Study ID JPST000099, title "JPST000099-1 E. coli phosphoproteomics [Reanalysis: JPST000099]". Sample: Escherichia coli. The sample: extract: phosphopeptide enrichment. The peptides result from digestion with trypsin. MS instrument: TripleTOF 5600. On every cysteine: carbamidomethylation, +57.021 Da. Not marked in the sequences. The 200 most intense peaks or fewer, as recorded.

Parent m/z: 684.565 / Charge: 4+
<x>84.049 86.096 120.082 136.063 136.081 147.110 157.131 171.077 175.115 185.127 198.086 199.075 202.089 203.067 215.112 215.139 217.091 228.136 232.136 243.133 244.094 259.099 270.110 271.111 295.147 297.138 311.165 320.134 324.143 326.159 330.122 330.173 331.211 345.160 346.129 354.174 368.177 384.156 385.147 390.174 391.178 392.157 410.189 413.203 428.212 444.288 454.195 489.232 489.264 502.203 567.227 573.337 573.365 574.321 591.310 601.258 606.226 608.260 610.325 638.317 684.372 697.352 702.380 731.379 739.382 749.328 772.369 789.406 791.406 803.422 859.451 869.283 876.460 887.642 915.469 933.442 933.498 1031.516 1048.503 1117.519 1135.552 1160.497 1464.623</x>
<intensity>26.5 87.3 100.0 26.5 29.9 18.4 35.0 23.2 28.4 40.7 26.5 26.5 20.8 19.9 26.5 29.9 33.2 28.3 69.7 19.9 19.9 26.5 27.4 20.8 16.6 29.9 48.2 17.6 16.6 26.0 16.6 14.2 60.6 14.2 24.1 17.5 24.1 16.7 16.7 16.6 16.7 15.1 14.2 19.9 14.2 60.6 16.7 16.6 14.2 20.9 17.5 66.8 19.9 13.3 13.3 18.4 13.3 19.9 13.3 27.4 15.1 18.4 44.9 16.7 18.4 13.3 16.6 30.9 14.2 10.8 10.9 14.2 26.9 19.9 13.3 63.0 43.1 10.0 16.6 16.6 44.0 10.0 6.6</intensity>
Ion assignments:
175.115	y1 +R
232.136	y2 +G
331.211	y3 +V
444.288	y4 +I
573.337	y5 +E
702.380	y6 +E
789.406	y7 +S
933.442	y9 +GS
1048.503	y10 +D
185.127	b2 +AL
428.212	b5 +EGG
215.112	y2-NH3
772.369	y7-NH3
915.469	y9-H2O
1117.519	y11-H2O
638.317	b7-NH3
157.131	a2
244.094	int EGG
86.096	Imm-L/I
120.082	Imm-F
Candidate peptides: {"ALEGGINFFDTANSYSDGSSEEIVGR": 0.90}
Modifications: none
Formula: C117H175N31O45
Calculated mass: 2734.2358 Da
Share of listed intensity explained: 40%
Bonds covered: 11 of 25
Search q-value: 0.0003
Taxon: Escherichia coli